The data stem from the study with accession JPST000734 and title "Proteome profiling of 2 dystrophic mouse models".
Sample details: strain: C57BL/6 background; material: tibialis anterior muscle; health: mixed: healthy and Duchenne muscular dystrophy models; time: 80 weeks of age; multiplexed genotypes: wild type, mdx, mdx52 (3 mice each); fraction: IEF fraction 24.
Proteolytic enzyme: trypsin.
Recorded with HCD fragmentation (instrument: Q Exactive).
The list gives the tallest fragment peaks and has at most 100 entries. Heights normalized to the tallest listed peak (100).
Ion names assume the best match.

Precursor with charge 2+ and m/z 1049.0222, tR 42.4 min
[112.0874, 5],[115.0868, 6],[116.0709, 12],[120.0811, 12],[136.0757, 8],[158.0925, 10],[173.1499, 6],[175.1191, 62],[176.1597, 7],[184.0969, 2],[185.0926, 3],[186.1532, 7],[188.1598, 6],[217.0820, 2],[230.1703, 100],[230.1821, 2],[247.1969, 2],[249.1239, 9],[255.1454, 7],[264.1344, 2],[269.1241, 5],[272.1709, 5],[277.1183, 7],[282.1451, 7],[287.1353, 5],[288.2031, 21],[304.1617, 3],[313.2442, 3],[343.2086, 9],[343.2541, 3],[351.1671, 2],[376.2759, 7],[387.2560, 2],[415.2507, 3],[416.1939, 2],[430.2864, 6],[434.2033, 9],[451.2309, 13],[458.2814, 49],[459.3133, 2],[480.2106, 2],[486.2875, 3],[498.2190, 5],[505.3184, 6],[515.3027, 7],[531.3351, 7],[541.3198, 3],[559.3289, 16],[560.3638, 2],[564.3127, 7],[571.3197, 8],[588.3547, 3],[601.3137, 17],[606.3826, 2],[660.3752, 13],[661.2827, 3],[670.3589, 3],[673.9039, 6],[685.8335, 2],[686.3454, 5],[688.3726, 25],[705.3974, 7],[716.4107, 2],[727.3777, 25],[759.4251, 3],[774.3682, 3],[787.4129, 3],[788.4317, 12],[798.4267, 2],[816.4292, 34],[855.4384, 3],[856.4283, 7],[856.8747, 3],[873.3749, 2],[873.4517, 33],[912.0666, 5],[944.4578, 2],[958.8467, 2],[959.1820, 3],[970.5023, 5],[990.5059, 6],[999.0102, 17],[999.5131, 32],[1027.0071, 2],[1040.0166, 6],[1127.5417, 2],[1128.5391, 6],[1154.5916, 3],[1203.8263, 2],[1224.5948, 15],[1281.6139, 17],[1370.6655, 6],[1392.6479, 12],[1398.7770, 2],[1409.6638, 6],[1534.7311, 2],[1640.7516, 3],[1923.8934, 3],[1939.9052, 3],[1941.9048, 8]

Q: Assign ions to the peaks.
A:
  230.17 tag ion
  175.12 y1
  458.28 b1
  816.43 b4
  873.45 b5
  727.38 y5
  688.37 b3
  1281.61 y11
  559.33 b2
  1224.59 y10
  451.23 y3
  660.38 a3
  788.43 a4
  120.08 imm F
  1392.65 y12-17
  158.09 y1-17
  249.12 internal FE-28
  434.20 y3-17
  136.08 imm Y
  856.43 y6
  564.31 y4
  277.12 internal FE
  282.15 internal PPS
  531.34 a2
  1409.66 y12
  1370.67 b10
  1040.02 precursor-18^2+
  430.29 a1
  970.50 b6
  112.09 imm R-17
  287.14 y2-17
  498.22 internal PPSSE
  541.32 b2-18
  661.28 internal PPSSEY
  304.16 y2
  185.09 internal PS
  855.44 b5-18
  670.36 b3-18
  1154.59 b8
  1127.54 y9
  685.83 b10^2+
  798.43 b4-18
  264.13 internal PPS-18
  217.08 internal SE

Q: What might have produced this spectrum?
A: [+229.1629]-K[+100.0160]TEQGPPSSEYIFER
Match confidence: very likely

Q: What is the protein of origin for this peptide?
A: Ornithine aminotransferase, mitochondrial (Oat, P29758), residues 32 to 46.

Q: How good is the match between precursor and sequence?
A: Computed m/z 1049.0205, giving +1.6 ppm error.

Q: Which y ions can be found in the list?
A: y1, y2, y3, y4, y5, y6, y9, y10, y11 and y12.